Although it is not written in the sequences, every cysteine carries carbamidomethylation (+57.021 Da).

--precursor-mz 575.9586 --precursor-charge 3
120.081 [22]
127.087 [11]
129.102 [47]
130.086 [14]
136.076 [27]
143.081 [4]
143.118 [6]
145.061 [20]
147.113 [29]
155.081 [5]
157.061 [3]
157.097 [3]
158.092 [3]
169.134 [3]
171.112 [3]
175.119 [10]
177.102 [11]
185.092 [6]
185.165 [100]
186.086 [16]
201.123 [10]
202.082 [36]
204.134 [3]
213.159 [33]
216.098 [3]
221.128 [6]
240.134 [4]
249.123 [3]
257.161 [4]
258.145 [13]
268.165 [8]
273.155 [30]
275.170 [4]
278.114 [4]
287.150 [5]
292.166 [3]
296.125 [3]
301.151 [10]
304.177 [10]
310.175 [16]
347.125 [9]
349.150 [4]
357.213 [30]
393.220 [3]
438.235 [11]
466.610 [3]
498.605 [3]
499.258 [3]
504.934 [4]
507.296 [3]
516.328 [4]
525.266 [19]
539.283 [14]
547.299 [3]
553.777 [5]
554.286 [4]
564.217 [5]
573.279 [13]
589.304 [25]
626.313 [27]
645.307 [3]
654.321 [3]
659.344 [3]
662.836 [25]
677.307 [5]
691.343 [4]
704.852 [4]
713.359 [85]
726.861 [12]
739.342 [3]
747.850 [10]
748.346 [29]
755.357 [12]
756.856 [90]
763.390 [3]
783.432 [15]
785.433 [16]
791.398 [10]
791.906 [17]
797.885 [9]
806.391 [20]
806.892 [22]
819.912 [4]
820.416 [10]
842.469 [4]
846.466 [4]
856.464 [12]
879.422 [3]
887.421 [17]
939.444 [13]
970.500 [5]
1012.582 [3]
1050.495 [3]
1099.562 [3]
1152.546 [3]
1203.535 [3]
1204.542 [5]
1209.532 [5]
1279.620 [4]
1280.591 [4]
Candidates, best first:
1. SGGVTFAARPQDYTQK, confident, 98%
Elemental formula: C75H116N22O25
Explained intensity: 36%
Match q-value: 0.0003
Neutral mass: 1724.854 Da
Order not shown by the fragments: P10-D12, Y13-T14
Identified fragments:
  120.081 immonium F
  129.102 y1-H2O
  130.086 y1-NH3
  136.076 immonium Y
  145.061 b2
  147.113 y1
  202.082 b3
  257.161 y2-H2O
  258.145 y2-NH3
  273.155 a4
  275.170 y2
  301.151 b4
  539.283 y4
  553.777 y9++
  589.304 y10++
  662.836 y11++
  691.343 b8
  704.852 y12-NH3++
  713.359 y12++
  791.398 y14++
  791.906 y14++ M+1
  819.912 y15++
  879.422 y7

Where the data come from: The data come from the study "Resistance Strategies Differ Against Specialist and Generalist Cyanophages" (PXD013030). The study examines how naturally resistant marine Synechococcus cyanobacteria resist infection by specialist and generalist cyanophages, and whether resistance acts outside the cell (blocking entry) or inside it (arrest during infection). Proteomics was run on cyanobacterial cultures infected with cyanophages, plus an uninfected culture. Proteins extracted in 2% SDC with sonication, reduced, alkylated and digested twice with trypsin, desalted on C18 tips; label-free reverse-phase nanoLC (180 min gradient) on a Q Exactive Plus, positive mode, top-10 HCD. Experimental condition: organism: Synechococcus; treatment: cyanophage infection. The proteins were cleaved with trypsin. Fragmentation technique: HCD.